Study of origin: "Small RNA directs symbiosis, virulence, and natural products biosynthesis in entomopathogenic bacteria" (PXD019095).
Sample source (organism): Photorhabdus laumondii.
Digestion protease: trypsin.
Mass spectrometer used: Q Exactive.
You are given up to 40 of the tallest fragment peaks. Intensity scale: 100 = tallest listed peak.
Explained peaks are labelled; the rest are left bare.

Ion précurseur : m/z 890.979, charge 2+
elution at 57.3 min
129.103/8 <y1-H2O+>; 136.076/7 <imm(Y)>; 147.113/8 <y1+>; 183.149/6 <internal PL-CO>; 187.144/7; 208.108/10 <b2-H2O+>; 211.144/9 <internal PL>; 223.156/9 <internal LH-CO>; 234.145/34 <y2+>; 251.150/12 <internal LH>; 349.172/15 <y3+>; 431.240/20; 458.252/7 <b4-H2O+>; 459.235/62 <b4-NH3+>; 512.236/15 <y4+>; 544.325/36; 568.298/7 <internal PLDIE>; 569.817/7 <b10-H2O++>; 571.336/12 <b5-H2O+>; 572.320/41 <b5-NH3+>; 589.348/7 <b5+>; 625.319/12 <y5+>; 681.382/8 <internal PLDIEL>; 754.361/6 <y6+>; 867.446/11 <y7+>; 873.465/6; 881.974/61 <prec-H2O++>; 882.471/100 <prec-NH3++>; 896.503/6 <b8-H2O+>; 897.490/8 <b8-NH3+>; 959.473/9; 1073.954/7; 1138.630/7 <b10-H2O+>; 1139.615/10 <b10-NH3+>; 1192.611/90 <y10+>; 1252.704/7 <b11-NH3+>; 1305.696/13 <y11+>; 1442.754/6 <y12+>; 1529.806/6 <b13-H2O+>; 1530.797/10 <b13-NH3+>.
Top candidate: QPLHIPLDIELYDSK (99%)
Mods: none; Theoretical neutral mass: 1779.9407 Da; Matched intensity: 88%; Bond coverage: 10 of 14; From protein: Aminopeptidase N (pepN, A0A6L9JHA6); Position in protein: 479-493; Organism: Photorhabdus laumondii; Residues the ladder does not order: Q1-L3, P6-D8